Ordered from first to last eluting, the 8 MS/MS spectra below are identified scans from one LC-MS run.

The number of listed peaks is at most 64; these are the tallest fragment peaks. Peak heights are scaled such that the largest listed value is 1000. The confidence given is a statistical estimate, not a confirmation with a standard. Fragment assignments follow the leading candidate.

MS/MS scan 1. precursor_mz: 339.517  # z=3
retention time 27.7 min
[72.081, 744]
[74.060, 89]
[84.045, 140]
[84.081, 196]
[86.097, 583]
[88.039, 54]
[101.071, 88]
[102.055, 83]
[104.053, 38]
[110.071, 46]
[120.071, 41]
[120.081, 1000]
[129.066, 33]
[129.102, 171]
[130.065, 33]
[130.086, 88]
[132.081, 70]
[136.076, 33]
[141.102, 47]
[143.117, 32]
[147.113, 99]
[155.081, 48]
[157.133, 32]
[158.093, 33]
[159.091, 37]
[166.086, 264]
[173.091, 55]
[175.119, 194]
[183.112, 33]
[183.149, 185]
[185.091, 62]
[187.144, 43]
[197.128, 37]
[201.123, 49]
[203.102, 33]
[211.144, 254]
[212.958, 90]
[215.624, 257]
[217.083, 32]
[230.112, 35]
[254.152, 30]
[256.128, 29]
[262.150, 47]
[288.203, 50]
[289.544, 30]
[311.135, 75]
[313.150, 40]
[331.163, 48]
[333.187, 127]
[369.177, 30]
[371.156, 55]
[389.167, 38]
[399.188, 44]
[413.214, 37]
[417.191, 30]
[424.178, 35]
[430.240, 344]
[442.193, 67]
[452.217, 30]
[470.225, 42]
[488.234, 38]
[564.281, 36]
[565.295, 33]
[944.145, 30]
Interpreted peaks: 72.08 immonium V; 74.06 a1; 88.04 immonium D; 158.09 y1-NH3; 175.12 y1; 215.62 y4^2; 217.08 b2; 256.13 int(PAS); 262.15 y2; 333.19 y3; 399.19 b4-H2O; 413.21 y4-NH3; 417.19 b4; 430.24 y4; 470.23 b5-H2O; 488.23 b5
Top hit: TDVTAVPASR - 0.99
Chemical formula: C42H73N13O16
Bonds covered: 7 of 9
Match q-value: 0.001
Organism: Bos taurus

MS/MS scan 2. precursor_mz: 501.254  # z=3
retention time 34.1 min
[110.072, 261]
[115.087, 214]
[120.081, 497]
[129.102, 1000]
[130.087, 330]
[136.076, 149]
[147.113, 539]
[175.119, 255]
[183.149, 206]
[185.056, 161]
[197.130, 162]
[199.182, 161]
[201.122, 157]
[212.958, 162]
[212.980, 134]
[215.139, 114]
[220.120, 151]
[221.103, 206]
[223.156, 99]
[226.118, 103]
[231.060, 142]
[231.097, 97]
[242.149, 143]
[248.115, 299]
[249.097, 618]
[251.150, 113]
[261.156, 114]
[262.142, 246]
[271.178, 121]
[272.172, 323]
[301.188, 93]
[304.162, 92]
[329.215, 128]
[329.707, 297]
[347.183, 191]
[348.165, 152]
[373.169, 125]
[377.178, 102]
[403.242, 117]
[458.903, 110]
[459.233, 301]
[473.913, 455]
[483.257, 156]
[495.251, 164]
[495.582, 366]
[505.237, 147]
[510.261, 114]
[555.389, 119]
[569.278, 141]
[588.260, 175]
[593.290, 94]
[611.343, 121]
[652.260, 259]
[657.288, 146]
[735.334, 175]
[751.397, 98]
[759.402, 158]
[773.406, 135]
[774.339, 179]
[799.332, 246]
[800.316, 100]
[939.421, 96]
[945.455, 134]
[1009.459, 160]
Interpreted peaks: 110.07 immonium H; 120.08 immonium F; 129.10 y1-H2O; 130.09 y1-NH3; 147.11 y1; 248.12 b2-H2O; 249.10 b2-NH3; 262.14 y2; 347.18 b3-H2O; 348.17 b3-NH3; 373.17 y3-H2O; 495.25 precursor-H2O^3; 495.58 precursor-NH3^3; 505.24 y8^2; 569.28 y9^2; 588.26 y5-CH4SO; 652.26 y5; 735.33 y6-CH4SO; 799.33 y6; 1009.46 y8
Top hit: QHVKPLFNM[+15.9949]EDK - 0.99
Chemical formula: C66H104N18O20S
Bonds covered: 6 of 11
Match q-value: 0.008
Organism: Bos taurus

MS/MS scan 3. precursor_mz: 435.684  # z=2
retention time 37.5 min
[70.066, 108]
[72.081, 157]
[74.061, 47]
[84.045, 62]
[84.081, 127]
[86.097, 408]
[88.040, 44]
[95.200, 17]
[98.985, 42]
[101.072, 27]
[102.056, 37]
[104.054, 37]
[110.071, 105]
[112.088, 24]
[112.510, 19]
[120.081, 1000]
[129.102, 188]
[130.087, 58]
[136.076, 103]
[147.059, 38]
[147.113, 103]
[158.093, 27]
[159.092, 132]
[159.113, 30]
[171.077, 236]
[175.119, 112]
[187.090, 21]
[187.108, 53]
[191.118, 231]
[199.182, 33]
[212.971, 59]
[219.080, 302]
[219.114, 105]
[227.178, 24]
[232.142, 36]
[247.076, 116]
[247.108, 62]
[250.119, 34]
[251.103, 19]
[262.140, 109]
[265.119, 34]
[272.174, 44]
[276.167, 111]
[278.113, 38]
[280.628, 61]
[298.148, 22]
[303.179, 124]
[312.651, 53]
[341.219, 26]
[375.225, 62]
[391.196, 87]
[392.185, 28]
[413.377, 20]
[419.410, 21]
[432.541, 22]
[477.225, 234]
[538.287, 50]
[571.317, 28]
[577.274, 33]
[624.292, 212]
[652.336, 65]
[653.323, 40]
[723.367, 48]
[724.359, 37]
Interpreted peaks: 88.04 a1; 104.05 immonium M; 112.09 immonium R-NH3; 120.08 immonium F; 158.09 y1-NH3; 175.12 y1; 219.08 a2; 232.14 y2; 247.08 b2; 303.18 y3; 312.65 y5^2; 477.23 y4; 624.29 y5
Top hit: DMFC[+71.0371]AGR - 0.95
Chemical formula: C35H55N11O11S2
Bonds covered: 5 of 6
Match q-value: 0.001
Organism: Bos taurus
Probable co-eluting peptide: FANYIDK (2+), giving 147.11 y1; 219.11 b2; 262.14 y2; 375.23 y3; 538.29 y4; 652.34 y5; 723.37 y6

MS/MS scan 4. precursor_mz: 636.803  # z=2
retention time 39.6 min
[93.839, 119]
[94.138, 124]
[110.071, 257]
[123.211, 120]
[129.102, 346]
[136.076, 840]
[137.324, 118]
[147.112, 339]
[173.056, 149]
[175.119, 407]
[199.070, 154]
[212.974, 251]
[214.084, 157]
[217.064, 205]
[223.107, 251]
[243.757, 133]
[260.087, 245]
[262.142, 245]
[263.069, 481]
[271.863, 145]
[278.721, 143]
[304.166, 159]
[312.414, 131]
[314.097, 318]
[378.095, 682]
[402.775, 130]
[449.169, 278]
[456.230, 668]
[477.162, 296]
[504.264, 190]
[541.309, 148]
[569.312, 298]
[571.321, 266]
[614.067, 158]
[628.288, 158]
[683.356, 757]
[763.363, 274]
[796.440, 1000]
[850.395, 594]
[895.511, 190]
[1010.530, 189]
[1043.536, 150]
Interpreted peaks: 110.07 immonium H; 175.12 y1; 199.07 b2-CH4SO; 263.07 b2; 314.10 b3-CH4SO; 378.10 b3; 449.17 a4; 456.23 y4; 477.16 b4; 569.31 y5; 628.29 precursor-NH3^2; 683.36 y6; 796.44 y7; 895.51 y8; 1010.53 y9
Top hit: M[+15.9949]DDVINISGHR - 0.99
Chemical formula: C51H85N17O19S
Bonds covered: 7 of 10
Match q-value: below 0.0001
Probable co-eluting peptide: DGSYSMQIEDK (2+), giving 147.11 y1; 173.06 b2; 260.09 b3; 504.26 y4; 763.36 y6; 850.40 y7

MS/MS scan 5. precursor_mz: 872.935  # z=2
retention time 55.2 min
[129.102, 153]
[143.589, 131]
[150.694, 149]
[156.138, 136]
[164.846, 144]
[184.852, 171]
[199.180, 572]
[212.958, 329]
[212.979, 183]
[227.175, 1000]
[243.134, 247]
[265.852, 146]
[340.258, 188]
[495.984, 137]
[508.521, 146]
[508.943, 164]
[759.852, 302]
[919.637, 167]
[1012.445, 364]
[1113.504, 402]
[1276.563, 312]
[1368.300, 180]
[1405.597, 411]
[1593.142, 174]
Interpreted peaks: 129.10 y1-H2O; 199.18 a2; 227.18 b2; 243.13 int(LE); 340.26 b3; 759.85 y12^2; 1012.45 y8; 1113.50 y9; 1276.56 y10; 1405.60 y11
Top hit: LLLEYTDSNYEEKK - 0.90
Chemical formula: C78H121N17O28
Bonds covered: 5 of 13
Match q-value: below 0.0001

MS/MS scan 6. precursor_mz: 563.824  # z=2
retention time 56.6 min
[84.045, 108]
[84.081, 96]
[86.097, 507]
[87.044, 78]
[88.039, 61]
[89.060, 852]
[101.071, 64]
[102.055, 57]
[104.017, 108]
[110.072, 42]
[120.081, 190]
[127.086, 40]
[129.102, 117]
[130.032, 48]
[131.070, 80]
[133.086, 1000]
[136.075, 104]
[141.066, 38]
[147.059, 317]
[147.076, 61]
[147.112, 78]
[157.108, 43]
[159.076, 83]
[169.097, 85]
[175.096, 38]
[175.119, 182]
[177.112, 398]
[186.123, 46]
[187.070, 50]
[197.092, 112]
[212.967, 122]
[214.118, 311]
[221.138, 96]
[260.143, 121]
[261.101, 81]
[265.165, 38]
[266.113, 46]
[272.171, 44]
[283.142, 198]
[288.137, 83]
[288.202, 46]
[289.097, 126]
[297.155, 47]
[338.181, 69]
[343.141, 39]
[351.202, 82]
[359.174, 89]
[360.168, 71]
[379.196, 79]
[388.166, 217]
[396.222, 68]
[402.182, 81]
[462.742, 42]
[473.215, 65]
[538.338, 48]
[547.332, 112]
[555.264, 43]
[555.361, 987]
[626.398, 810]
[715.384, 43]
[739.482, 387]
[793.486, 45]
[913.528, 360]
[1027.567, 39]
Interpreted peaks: 86.10 immonium L/I; 157.11 y1-H2O; 169.10 int(AP); 175.12 y1; 186.12 a2; 197.09 b2-NH3; 214.12 b2; 260.14 int(C[+71.0371]L-CO); 261.10 int(NC[+71.0371]-CO); 288.14 int(C[+71.0371]L); 288.20 y2; 289.10 int(NC[+71.0371]); 359.17 int(C[+71.0371]LA); 360.17 a3; 388.17 b3; 402.18 int(NC[+71.0371]L); 473.22 int(NC[+71.0371]LA); 538.34 y5-NH3; 555.26 b5-NH3; 555.36 y5; 626.40 y6; 739.48 y7; 913.53 y8; 1027.57 y9
Top hit: VNC[+71.0371]LAPGLIR - 0.99
Chemical formula: C49H87N15O13S
Bonds covered: 7 of 9
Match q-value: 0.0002
Organism: Bos taurus

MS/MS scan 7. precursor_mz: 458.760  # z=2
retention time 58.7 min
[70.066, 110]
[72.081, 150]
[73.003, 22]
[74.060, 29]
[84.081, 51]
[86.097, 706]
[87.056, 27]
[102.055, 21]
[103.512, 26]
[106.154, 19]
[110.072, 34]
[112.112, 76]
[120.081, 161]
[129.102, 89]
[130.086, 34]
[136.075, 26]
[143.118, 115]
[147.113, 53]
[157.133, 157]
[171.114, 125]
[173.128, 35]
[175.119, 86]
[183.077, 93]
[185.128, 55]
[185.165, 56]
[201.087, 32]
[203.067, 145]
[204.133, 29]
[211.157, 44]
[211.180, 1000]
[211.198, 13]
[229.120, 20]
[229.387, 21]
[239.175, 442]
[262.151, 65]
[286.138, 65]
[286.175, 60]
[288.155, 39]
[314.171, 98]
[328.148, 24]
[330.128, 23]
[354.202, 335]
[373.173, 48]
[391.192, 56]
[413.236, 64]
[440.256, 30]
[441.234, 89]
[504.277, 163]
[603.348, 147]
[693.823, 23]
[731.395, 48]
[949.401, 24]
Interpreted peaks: 72.08 immonium V; 86.10 immonium L/I; 102.06 a1; 175.12 y1; 183.08 b2-H2O; 201.09 b2; 262.15 y2; 286.18 a3; 314.17 b3; 391.19 y3; 413.24 b4; 504.28 y4; 603.35 y5
Top hit: [+42.0106]-SALVLESR - 0.99
Chemical formula: C39H69N11O14
Bonds covered: 6 of 7
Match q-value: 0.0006
Organism: Bos taurus

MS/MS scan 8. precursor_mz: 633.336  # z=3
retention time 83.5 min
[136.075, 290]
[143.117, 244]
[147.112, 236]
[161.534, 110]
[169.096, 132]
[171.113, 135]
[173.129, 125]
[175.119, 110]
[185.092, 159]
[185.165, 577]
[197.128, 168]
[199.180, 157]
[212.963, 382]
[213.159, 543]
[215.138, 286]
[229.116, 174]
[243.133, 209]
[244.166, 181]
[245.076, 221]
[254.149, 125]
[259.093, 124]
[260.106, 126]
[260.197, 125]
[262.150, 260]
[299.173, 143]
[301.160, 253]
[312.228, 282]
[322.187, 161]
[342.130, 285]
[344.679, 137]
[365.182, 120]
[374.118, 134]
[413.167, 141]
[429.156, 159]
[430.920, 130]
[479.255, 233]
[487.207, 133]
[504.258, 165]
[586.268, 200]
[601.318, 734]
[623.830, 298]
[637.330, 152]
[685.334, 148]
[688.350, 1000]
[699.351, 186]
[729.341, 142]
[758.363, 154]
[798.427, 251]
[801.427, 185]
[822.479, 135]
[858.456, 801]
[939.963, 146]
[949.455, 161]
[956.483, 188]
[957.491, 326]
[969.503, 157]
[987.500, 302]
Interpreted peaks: 143.12 int(GI-CO); 147.11 y1; 171.11 int(GI); 185.09 int(SP); 185.17 a2; 213.16 b2; 215.14 int(EL-CO); 229.12 int(LD); 243.13 int(EL); 245.08 int(DE); 259.09 int(EE); 260.20 y2; 301.16 y5^2; 312.23 b3; 342.13 int(PDE); 344.68 y6^2; 374.12 int(DEE); 601.32 y5; 688.35 y6; 798.43 b7; 801.43 y7; 858.46 y8; 987.50 y9
Top hit: LVVLDEELEGISPDELK - 0.99
Chemical formula: C84H140N18O31
Bonds covered: 10 of 16
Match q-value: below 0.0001
Organism: Bos taurus

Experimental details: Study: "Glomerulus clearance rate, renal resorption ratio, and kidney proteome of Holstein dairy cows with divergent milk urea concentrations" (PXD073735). The sample derives from Bos taurus. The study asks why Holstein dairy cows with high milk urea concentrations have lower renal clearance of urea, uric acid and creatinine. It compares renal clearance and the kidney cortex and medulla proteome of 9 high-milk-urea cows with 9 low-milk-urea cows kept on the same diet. Recorded for this sample: strain: German Holstein; material: kidney cortex and medulla; medium: total mixed ration, 15% crude protein. Proteins were digested with trypsin. The peptides were measured on Q Exactive HF.